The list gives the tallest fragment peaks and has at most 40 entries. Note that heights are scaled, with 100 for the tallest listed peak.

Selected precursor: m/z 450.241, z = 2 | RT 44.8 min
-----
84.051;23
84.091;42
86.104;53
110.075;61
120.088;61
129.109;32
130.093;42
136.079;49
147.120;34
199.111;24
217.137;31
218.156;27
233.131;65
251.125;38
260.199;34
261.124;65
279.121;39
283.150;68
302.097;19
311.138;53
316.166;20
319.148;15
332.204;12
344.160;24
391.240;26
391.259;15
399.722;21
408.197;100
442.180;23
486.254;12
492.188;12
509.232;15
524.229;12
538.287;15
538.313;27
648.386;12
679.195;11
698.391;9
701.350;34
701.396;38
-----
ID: TPYFMLK [very strong]
PTMs: none; Molecular formula: C44H66N8O10S; Protein's organism: Helicobacter pylori; Neutral mass: 898.467 Da
Identified fragments: y1 (147.120), y2 (260.199), y3 (391.240), y4 (538.313), y5 (701.396), y6++ (399.722), b2 (199.111), b4 (509.232), y1-NH3 (130.093), b3-H2O (344.160), imm(Y) (136.079)

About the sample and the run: The proteins underwent trypsin digestion.